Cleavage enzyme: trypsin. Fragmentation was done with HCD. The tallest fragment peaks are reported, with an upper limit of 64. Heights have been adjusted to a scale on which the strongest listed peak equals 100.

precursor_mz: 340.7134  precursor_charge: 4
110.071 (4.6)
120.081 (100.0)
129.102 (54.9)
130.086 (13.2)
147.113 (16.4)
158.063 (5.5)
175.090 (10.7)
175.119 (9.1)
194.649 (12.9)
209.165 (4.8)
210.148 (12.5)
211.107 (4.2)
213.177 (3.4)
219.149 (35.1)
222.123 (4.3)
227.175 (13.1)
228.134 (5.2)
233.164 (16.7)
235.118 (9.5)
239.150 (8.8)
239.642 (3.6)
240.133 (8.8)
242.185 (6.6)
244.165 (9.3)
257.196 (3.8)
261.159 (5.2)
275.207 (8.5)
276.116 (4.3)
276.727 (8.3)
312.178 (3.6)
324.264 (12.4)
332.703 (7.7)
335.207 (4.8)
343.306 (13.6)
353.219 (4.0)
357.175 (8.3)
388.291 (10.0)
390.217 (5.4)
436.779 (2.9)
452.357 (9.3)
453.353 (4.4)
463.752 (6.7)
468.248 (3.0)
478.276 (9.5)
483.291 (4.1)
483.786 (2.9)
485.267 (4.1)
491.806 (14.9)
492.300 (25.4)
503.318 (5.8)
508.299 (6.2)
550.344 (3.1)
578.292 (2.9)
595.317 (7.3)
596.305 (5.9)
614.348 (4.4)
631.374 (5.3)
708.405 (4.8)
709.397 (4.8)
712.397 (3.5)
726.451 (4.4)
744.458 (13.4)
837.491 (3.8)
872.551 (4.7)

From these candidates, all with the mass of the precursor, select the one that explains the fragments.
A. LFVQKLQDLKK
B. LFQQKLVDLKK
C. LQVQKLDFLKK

Answer: A

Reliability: 0.99
Fragment annotation: Imm-F = 120.081; y1-H2O = 129.102; y8-NH3++ = 492.300; a2 = 233.164; y1 = 147.113; y8-H2O++ = 491.806; y6 = 744.458; y1-NH3 = 130.086; y3++ = 194.649; y3 = 388.291; y2 = 275.207; internal LQD = 357.175; internal KL = 242.185; y4 = 503.318; y5 = 631.374; b2 = 261.159; internal VQ = 228.134; y7 = 872.551; y5-NH3 = 614.348; y6-H2O = 726.451; internal KLQD = 485.267; y2-H2O = 257.196; y9++ = 550.344; y7++ = 436.779